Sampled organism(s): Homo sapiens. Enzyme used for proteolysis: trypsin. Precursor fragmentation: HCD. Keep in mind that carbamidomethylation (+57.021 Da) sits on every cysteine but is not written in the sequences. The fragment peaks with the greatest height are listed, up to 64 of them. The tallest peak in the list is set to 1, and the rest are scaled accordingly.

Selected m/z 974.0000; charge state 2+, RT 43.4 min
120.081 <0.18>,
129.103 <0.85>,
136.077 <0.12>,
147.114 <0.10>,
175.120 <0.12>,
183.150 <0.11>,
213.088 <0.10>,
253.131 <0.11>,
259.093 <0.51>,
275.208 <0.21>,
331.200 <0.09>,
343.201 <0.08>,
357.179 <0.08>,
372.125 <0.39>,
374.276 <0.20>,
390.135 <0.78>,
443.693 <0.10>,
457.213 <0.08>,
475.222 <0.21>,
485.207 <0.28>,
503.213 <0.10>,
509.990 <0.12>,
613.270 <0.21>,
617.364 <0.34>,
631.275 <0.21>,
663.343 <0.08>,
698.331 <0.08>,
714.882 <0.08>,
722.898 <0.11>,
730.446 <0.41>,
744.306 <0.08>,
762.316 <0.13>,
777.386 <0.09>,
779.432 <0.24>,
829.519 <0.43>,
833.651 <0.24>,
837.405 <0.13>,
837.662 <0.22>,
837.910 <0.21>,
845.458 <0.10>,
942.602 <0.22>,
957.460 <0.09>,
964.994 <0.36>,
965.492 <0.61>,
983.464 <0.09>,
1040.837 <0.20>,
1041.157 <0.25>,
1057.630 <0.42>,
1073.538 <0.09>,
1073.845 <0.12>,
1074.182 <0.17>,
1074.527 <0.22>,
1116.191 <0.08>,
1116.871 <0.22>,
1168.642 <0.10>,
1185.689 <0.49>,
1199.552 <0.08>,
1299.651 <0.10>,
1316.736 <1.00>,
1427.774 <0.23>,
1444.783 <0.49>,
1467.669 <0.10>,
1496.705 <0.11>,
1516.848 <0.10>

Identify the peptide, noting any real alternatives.
EEMLQMQDIVLNEVKK
Probability correct: 99%

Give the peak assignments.
* 129.103 = y1-H2O+
* 147.114 = y1+
* 259.093 = b2+
* 275.208 = y2+
* 357.179 = int. QDI
* 372.125 = b3-H2O+
* 374.276 = y3+
* 390.135 = b3+
* 475.222 = a4+
* 485.207 = b4-H2O+
* 503.213 = b4+
* 613.270 = b5-H2O+
* 617.364 = y5+
* 631.275 = b5+
* 722.898 = y12++
* 730.446 = y6+
* 744.306 = b6-H2O+
* 762.316 = b6+
* 779.432 = y13++
* 829.519 = y7+
* 942.602 = y8+
* 964.994 = precursor-H2O++
* 965.492 = precursor-NH3++
* 1057.630 = y9+
* 1168.642 = y10-NH3+
* 1185.689 = y10+
* 1199.552 = b10-H2O+
* 1316.736 = y11+
* 1427.774 = y12-NH3+
* 1444.783 = y12+